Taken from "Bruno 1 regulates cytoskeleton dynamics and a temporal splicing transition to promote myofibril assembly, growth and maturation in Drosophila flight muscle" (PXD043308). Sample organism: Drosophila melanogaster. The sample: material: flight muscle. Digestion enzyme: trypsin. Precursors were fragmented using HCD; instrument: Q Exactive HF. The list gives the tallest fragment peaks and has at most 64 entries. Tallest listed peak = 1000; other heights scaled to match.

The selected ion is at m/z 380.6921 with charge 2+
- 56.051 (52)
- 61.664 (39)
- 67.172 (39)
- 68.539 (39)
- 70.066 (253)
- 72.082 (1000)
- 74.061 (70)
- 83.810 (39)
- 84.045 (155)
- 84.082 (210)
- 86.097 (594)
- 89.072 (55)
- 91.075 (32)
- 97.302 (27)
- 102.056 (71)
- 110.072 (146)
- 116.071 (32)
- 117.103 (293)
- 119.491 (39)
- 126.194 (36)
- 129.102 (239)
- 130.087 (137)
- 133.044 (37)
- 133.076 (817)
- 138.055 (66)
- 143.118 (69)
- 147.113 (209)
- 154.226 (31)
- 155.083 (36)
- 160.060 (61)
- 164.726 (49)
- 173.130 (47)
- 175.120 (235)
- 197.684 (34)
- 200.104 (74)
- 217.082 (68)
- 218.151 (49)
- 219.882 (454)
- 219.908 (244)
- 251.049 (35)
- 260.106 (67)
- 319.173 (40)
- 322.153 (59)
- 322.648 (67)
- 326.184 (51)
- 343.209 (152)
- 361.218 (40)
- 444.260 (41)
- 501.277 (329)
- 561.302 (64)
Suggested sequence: VC(cam)GTPAR
Conf.: 0.95
Molecular formula: C30H53N11O10S
Monoisotopic mass: 759.3698 Da
Explained intensity: 33%
Backbone bonds with an ion: 4 of 6
Source protein: Drosophila dodeca-satellite protein 1 (Dp1, Q9U982)
Species: Drosophila melanogaster
Fragment annotation: 72.08 is immonium V; 501.28 is y5; 70.07 is immonium P; 175.12 is y1; 343.21 is y3; 74.06 is immonium T; 322.65 is y6-NH3(2+); 260.11 is b2; 322.15 is y6-H2O(2+); 326.18 is y3-NH3; 444.26 is y4; 133.04 is immonium C(cam)